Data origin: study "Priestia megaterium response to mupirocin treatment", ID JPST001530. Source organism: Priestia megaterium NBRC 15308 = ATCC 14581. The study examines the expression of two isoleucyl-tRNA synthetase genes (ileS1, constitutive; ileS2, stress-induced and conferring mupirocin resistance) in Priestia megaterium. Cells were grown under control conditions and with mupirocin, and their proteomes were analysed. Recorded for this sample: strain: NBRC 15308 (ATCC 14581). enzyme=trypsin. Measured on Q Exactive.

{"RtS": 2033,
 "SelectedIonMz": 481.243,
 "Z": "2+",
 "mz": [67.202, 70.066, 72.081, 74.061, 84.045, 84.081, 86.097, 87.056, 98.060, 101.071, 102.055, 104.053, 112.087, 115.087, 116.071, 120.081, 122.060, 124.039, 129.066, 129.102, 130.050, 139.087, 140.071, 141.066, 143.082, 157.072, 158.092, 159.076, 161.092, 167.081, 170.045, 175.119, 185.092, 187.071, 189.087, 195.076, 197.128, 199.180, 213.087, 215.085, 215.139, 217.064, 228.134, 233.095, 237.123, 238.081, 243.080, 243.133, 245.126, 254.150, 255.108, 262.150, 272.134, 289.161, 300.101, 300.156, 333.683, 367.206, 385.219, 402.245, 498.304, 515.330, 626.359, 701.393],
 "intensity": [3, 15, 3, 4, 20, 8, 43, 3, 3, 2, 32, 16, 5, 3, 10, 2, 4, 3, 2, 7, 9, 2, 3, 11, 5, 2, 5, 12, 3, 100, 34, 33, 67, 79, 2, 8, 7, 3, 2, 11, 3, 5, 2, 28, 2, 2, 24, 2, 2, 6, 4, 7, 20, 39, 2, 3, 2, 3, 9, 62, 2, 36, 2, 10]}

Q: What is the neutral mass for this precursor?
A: 960.471 Da, found by subtracting 1.00728 from the m/z and multiplying the difference by 2.

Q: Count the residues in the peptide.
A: Length: 8 residues.

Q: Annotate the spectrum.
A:
mz,ion
175.119,y1 +R
289.161,y2 +N
402.245,y3 +L
515.330,y4 +I
701.393,y6 +GE
158.092,y1-NH3
272.134,y2-NH3
385.219,y3-NH3
498.304,y4-NH3
626.359,y5-H2O
243.080,b2-H2O
300.101,b3-H2O
102.055,a1
233.095,a2
159.076,internal GE-CO
187.071,internal GE
215.139,internal EI-CO
228.134,internal LN
243.133,internal EI
300.156,internal GEI
84.045,imm E-H2O
86.097,imm L/I
87.056,imm N
104.053,imm M
112.087,imm R-NH3

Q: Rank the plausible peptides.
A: EMGEILNR
Reliability: confident, 99%